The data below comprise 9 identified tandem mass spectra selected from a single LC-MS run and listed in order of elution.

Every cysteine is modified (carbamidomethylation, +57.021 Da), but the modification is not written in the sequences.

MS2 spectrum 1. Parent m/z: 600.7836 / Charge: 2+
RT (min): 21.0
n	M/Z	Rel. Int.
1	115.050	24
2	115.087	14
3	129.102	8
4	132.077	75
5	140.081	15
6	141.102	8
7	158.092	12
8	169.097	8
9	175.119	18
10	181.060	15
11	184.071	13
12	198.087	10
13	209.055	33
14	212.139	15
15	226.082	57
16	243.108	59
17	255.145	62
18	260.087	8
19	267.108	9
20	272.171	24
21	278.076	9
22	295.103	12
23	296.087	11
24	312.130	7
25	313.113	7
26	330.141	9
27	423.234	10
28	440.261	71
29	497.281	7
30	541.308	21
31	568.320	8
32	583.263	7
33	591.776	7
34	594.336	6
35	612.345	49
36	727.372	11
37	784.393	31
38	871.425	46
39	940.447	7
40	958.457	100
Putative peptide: NQSSGDATPAPR
Assignment confidence: confident
Monoisotopic mass: 1199.5531 Da
Share of listed intensity explained: 69%
Backbone bonds with an ion: 9 of 11
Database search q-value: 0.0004
Source protein: BMA-SPR-2 (Bma-spr-2, A0A0H5SBS3)
Species: Brugia malayi
Neutral mass: 1199.553 Da
Order not fixed by the main ion series: N1-Q2, P9-A10
Matched peaks: 175.119 = y1, 272.171 = y2, 440.261 = y4, 541.308 = y5, 612.345 = y6, 727.372 = y7, 784.393 = y8, 871.425 = y9, 958.457 = y10, 243.108 = b2, 330.141 = b3, 158.092 = y1-NH3, 255.145 = y2-NH3, 423.234 = y4-NH3, 594.336 = y6-H2O, 940.447 = y10-H2O, 226.082 = b2-NH3, 312.130 = b3-H2O, 313.113 = b3-NH3, 591.776 = p-H2O++, 141.102 = internal PA-CO, 169.097 = internal PA, 260.087 = internal SGD

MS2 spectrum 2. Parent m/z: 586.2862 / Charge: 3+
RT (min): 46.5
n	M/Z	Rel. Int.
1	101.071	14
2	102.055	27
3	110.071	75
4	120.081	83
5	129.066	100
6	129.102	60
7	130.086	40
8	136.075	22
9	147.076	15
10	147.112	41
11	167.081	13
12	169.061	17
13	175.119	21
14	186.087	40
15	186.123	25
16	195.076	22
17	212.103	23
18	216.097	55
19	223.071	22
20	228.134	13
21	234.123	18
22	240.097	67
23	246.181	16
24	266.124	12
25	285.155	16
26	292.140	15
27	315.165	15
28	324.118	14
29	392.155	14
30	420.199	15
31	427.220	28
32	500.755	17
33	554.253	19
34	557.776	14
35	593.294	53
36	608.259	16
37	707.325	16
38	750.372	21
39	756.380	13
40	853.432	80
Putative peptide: EQTNVANFPGHQGMVK
Assignment confidence: confident
Monoisotopic mass: 1755.8363 Da
Share of listed intensity explained: 71%
Backbone bonds with an ion: 8 of 15
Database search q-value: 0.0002
Source protein: Pre-mRNA-processing factor 19 (bma-prp-19, A0A0K0IYL2)
Species: Brugia malayi
Neutral mass: 1755.837 Da
Order not fixed by the main ion series: E1-Q2, T3-V5, G10-M14
Matched peaks: 147.112 = y1, 246.181 = y2, 756.380 = y7, 853.432 = y8, 427.220 = y8++, 500.755 = y9++, 557.776 = y10++, 593.294 = y11++, 750.372 = y14++, 129.102 = y1-H2O, 130.086 = y1-NH3, 240.097 = b2-H2O, 554.253 = b5-H2O, 102.055 = a1, 186.087 = internal AN, 216.097 = internal TN, 266.124 = internal HQ, 285.155 = internal NVA, 292.140 = internal PGH, 315.165 = internal TNV, 420.199 = internal PGHQ, 608.259 = internal PGHQGM, 101.071 = Imm-Q, 110.071 = Imm-H, 120.081 = Imm-F

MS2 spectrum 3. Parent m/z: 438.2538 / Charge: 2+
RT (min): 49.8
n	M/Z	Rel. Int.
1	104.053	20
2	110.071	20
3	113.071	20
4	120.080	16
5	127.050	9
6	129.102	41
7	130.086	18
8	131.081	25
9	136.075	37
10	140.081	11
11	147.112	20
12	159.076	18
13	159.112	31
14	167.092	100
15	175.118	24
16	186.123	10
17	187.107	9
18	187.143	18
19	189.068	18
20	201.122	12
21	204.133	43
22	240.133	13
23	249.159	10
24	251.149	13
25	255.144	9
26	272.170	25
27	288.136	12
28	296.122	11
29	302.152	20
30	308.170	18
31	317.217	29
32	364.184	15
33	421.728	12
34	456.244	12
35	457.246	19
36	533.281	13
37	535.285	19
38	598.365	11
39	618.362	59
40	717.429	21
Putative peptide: ASVGMIIGK
Assignment confidence: confident
Monoisotopic mass: 874.4946 Da
Share of listed intensity explained: 42%
Backbone bonds with an ion: 5 of 8
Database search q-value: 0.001
Neutral mass: 874.493 Da
Order not fixed by the main ion series: A1-S2, G4-I6
Matched peaks: 147.112 = y1, 204.133 = y2, 317.217 = y3, 618.362 = y6, 717.429 = y7, 159.076 = b2, 129.102 = y1-H2O, 130.086 = y1-NH3, 186.123 = y2-H2O, 187.107 = y2-NH3, 240.133 = b3-H2O, 131.081 = a2, 288.136 = internal VGM, 302.152 = internal GMI, 104.053 = Imm-M

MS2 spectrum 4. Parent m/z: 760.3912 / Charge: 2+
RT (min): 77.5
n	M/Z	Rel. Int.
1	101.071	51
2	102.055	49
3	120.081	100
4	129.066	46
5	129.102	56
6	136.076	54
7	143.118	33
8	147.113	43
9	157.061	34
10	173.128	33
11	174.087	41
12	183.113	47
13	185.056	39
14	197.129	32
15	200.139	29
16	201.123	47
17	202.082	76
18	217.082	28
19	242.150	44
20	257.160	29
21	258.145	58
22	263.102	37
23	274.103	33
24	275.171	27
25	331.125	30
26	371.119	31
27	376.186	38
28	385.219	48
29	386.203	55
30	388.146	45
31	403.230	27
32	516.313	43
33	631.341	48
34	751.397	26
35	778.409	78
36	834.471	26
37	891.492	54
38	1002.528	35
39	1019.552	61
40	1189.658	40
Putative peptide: NSEGIQLFDIQQK
Assignment confidence: confident
Monoisotopic mass: 1518.7678 Da
Share of listed intensity explained: 77%
Backbone bonds with an ion: 11 of 12
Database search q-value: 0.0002
Neutral mass: 1518.768 Da
Order not fixed by the main ion series: N1-S2
Matched peaks: 147.113 = y1, 275.171 = y2, 403.230 = y3, 516.313 = y4, 631.341 = y5, 778.409 = y6, 891.492 = y7, 1019.552 = y8, 1189.658 = y10, 202.082 = b2, 331.125 = b3, 388.146 = b4, 129.102 = y1-H2O, 257.160 = y2-H2O, 258.145 = y2-NH3, 385.219 = y3-H2O, 386.203 = y3-NH3, 1002.528 = y8-NH3, 185.056 = b2-NH3, 371.119 = b4-NH3, 174.087 = a2, 217.082 = internal SE, 242.150 = internal IQ, 263.102 = internal FD, 274.103 = internal SEG, 376.186 = internal LFD, 101.071 = Imm-Q, 102.055 = Imm-E, 120.081 = Imm-F

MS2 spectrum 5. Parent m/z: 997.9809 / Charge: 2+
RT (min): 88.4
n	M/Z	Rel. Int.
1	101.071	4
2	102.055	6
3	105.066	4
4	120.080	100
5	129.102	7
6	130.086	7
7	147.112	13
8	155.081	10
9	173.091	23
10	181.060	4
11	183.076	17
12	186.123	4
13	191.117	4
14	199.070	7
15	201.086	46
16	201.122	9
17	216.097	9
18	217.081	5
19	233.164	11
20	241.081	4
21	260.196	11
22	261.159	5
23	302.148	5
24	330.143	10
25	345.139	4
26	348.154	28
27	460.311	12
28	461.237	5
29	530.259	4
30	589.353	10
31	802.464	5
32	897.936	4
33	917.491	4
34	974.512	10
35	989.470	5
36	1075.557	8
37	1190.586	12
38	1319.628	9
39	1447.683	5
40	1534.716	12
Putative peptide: EAFLSQEDTGDNVESLIK
Assignment confidence: confident
Monoisotopic mass: 1993.9480 Da
Share of listed intensity explained: 92%
Backbone bonds with an ion: 14 of 17
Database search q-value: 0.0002
Source protein: BMA-SPC-1 (Bma-spc-1, A0A0H5S2L4)
Species: Brugia malayi
Neutral mass: 1993.947 Da
Order not fixed by the main ion series: E1-A2, N12-V13, S15-L16
Matched peaks: 147.112 = y1, 260.196 = y2, 460.311 = y4, 589.353 = y5, 802.464 = y7, 917.491 = y8, 974.512 = y9, 1075.557 = y10, 1190.586 = y11, 1319.628 = y12, 1447.683 = y13, 1534.716 = y14, 897.936 = y16++, 201.086 = b2, 348.154 = b3, 461.237 = b4, 129.102 = y1-H2O, 130.086 = y1-NH3, 183.076 = b2-H2O, 330.143 = b3-H2O, 530.259 = b5-H2O, 102.055 = a1, 173.091 = a2, 989.470 = p-NH3++, 199.070 = internal DT-H2O, 201.122 = internal LS, 216.097 = internal SQ, 217.081 = internal DT, 233.164 = internal FL-CO, 261.159 = internal FL, 345.139 = internal SQE, 101.071 = Imm-Q, 120.080 = Imm-F

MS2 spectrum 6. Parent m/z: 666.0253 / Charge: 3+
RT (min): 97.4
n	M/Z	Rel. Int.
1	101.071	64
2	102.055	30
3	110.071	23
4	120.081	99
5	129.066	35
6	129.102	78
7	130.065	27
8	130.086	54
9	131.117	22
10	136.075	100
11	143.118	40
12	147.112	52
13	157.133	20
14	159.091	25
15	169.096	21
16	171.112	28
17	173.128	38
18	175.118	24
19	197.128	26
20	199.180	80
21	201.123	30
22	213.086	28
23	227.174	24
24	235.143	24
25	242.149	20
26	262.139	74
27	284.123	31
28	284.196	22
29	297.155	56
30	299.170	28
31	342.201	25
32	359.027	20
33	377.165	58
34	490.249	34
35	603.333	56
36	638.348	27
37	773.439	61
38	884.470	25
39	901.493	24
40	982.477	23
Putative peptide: IIDPAQSEQIQGILLDDK
Assignment confidence: confident
Monoisotopic mass: 1995.0524 Da
Share of listed intensity explained: 59%
Backbone bonds with an ion: 11 of 17
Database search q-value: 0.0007
Source protein: Carbonic anhydrase (Bma-cah-3, A0A0I9N4W9)
Species: Brugia malayi
Neutral mass: 1995.054 Da
Order not fixed by the main ion series: P4-Q6, S7-Q9, G12-I13
Matched peaks: 147.112 = y1, 262.139 = y2, 377.165 = y3, 490.249 = y4, 603.333 = y5, 773.439 = y7, 901.493 = y8, 227.174 = b2, 342.201 = b3, 638.348 = b6, 982.477 = b9, 129.102 = y1-H2O, 130.086 = y1-NH3, 884.470 = y8-NH3, 199.180 = a2, 284.123 = internal DPA, 284.196 = internal GIL, 297.155 = internal PAQ, 299.170 = internal IQG, 101.071 = Imm-Q, 102.055 = Imm-E

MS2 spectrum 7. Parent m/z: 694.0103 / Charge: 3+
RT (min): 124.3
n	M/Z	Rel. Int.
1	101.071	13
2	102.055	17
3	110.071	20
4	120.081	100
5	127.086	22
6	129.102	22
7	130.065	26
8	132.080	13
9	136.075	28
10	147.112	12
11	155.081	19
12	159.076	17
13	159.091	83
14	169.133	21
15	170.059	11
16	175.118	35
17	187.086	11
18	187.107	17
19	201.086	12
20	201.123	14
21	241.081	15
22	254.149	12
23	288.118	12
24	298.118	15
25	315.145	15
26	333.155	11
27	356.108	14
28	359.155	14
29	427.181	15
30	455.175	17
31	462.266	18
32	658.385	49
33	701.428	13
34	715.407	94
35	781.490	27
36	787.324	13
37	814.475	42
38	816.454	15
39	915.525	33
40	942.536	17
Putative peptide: EEDVANFFWQVGPVTSVR
Assignment confidence: fairly confident
Monoisotopic mass: 2079.0062 Da
Share of listed intensity explained: 65%
Backbone bonds with an ion: 6 of 17
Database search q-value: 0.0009
Neutral mass: 2079.009 Da
Order not fixed by the main ion series: E1-W9, P13-V14, T15-V17
Matched peaks: 175.118 = y1, 462.266 = y4, 658.385 = y6, 715.407 = y7, 814.475 = y8, 942.536 = y9, 241.081 = b2-H2O, 356.108 = b3-H2O, 455.175 = b4-H2O, 787.324 = b7-H2O, 102.055 = a1, 127.086 = internal GP-CO, 155.081 = internal GP, 187.107 = internal SV, 201.123 = internal VT, 254.149 = internal VGP, 315.145 = internal WQ, 333.155 = internal ANF, 101.071 = Imm-Q, 120.081 = Imm-F, 159.091 = Imm-W
Further peaks fit a co-eluting peptide: TGEAIVDAALSALR [z=2] - 159.076 = b2, 288.118 = b3, 359.155 = b4, 701.428 = y7, 816.454 = y8, 915.525 = y9

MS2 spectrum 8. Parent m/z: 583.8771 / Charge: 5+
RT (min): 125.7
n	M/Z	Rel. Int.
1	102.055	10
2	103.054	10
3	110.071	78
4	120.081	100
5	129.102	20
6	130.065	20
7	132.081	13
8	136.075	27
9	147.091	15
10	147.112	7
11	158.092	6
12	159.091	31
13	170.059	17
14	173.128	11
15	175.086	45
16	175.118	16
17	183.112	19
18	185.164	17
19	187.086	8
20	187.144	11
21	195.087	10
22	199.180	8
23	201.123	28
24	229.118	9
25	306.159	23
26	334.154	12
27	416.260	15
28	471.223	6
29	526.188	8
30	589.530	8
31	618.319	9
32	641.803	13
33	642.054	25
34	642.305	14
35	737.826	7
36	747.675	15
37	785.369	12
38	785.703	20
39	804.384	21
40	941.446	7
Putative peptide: FWEVISDEHGIKPDGTYHGESDLQR
Assignment confidence: fairly confident
Monoisotopic mass: 2914.3522 Da
Share of listed intensity explained: 66%
Backbone bonds with an ion: 9 of 24
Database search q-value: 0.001
Source protein: Tubulin beta chain (Bma-tbb-6, A0A0J9XTX5)
Species: Brugia malayi
Neutral mass: 2914.349 Da
Order not fixed by the main ion series: F1-W2, E3-V4, S6-K12, P13-Y17, G19-E20, S21-D22, L23-Q24
Matched peaks: 175.118 = y1, 416.260 = y3, 618.319 = y5, 804.384 = y7, 941.446 = y8, 471.223 = y8++, 737.826 = y13++, 747.675 = y20+++, 785.369 = y21+++, 334.154 = b2, 158.092 = y1-NH3, 306.159 = a2, 173.128 = internal IS-CO, 183.112 = internal IS-H2O, 195.087 = internal HG, 201.123 = internal IS, 229.118 = internal EV, 102.055 = Imm-E, 110.071 = Imm-H, 120.081 = Imm-F, 136.075 = Imm-Y, 159.091 = Imm-W, 785.703 = y21+++ 13C

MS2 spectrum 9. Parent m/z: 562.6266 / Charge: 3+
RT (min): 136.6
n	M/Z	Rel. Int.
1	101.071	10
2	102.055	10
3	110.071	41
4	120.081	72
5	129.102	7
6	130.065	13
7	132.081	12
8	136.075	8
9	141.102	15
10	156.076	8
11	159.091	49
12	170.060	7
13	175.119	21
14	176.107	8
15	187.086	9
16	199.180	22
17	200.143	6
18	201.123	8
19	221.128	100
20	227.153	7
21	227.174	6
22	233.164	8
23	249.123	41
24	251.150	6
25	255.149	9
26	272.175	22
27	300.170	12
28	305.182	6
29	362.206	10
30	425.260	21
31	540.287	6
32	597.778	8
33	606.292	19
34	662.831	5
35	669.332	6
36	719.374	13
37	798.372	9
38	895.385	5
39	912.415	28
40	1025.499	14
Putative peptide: TFLIWINEEDHLR
Assignment confidence: confident
Monoisotopic mass: 1684.8573 Da
Share of listed intensity explained: 79%
Backbone bonds with an ion: 10 of 12
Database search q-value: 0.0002
Source protein: arginine kinase (Bm4166, A0A0H5S497)
Species: Brugia malayi
Neutral mass: 1684.858 Da
Order not fixed by the main ion series: T1-F2, H11-L12
Matched peaks: 175.119 = y1, 425.260 = y3, 540.287 = y4, 669.332 = y5, 798.372 = y6, 912.415 = y7, 1025.499 = y8, 606.292 = y9++, 662.831 = y10++, 719.374 = y11++, 249.123 = b2, 362.206 = b3, 895.385 = y7-NH3, 597.778 = y9-NH3++, 221.128 = a2, 199.180 = internal LI-CO, 227.174 = internal LI, 251.150 = internal HL, 272.175 = internal IW-CO, 300.170 = internal IW, 102.055 = Imm-E, 110.071 = Imm-H, 120.081 = Imm-F, 159.091 = Imm-W

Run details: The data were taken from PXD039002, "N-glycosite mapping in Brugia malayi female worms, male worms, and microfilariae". Species of origin: Brugia malayi. The protease used was trypsin. Recorded with HCD fragmentation (instrument: Q Exactive).